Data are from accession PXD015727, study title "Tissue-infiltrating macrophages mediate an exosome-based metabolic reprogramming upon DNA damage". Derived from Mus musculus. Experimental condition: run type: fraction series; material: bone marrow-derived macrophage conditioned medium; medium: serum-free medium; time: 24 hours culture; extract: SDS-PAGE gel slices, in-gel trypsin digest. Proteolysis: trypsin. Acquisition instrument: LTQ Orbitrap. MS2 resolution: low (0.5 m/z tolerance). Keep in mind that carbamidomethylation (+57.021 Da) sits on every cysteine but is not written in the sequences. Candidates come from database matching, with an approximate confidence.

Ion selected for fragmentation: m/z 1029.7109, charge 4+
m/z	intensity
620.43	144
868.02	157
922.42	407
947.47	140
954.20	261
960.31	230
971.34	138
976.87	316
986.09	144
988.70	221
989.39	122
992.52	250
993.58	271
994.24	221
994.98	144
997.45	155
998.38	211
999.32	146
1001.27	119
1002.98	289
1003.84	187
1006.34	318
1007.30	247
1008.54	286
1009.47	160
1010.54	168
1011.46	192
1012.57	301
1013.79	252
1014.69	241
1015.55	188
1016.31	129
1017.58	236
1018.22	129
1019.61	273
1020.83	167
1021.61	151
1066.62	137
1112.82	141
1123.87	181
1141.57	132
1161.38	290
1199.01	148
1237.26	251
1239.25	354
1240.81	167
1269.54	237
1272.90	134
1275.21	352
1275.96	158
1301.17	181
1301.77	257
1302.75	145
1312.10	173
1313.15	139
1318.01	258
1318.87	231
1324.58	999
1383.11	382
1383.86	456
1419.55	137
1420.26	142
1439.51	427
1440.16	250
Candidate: GSVSDEEM[+15.9949]M[+15.9949]ELREAFAKVDTDGNGYISCNELNDLFK
Est. probability: 0.90
Other candidates: none found
PTMs: oxidation on M8 and oxidation on M9; Theoretical neutral mass: 4114.8082 Da; Protein's organism: Mus musculus; Residues whose order the peaks leave open: G1-M9, E10-N23, S27-C28, N29-L34, F35-K36
Interpreted peaks:
mz,ion
922.42,b25+++
992.52,y8
998.38,b9
999.32,b9 isotope
1012.57,b18-H2O++
1239.25,y10
1272.90,b23++
1275.21,b34+++
1301.17,b24++
1439.51,b26++